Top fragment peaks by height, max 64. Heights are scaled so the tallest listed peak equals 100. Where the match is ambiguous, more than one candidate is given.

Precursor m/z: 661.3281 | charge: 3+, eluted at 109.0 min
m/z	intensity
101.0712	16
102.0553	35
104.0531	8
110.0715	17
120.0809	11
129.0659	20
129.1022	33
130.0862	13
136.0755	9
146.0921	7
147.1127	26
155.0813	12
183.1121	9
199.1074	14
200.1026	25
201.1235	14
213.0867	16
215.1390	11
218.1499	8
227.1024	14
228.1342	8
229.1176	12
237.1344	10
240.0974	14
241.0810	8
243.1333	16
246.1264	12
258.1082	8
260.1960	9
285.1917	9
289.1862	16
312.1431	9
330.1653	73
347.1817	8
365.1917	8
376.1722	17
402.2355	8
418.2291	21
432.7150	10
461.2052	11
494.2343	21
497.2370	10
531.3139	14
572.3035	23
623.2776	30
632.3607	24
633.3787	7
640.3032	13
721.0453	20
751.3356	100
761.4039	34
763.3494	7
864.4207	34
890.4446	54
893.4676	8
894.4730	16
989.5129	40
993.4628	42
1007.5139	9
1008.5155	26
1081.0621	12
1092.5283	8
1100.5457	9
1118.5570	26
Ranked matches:
1. HVQEEQIEVEETIEAAK [very high, 99%]
Formula: C84H136N22O33; Mass error: -0.8 ppm; Intensity explained: 65%; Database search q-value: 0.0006; Protein: Neurofilament light polypeptide (NEFL, P07196); Location: 446-462; Order not fixed by the main ion series: H1-V2
Peaks accounted for: b6 at 751.3356, y8 at 890.4446, b8 at 993.4628, y9 at 989.5129, imm. E at 102.0553, y7 at 761.4039, b7 at 864.4207, y1-H2O at 129.1022, b5 at 623.2776, y10 at 1118.5570, y1 at 147.1127, y6 at 632.3607, y4 at 418.2291, b4 at 494.2343, imm. H at 110.0715, b6(2+) at 376.1722, int. IE at 243.1333, imm. Q at 101.0712, y3 at 289.1862, int. QE-H2O at 240.0974, y2-NH3 at 201.1235, y5 at 531.3139, y1-NH3 at 130.0862, int. EV at 229.1176, int. TI at 215.1390, b7(2+) at 432.7150, b8(2+) at 497.2370, b2 at 237.1344, b5(2+) at 312.1431, y10-H2O at 1100.5457, b9 at 1092.5283, b3-H2O at 347.1817, y2 at 218.1499, int. VQ at 228.1342, int. QE at 258.1082, b3 at 365.1917

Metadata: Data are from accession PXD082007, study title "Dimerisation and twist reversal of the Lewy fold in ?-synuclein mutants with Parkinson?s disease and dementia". Derived from Homo sapiens. Sarkosyl-insoluble pellets dissolved in hexafluoroisopropanol, dried, reduced/alkylated in urea, digested with Lys-C then trypsin, desalted on C18/Poros R3 stage tips; label-free LC-MS/MS on Q Exactive Plus Orbitrap. Conditions of this sample: material: brain; extract: sarkosyl-insoluble fraction; method: label-free LC-MS/MS, Q Exactive Plus. The enzyme used for digestion was trypsin. Fragmentation method: HCD.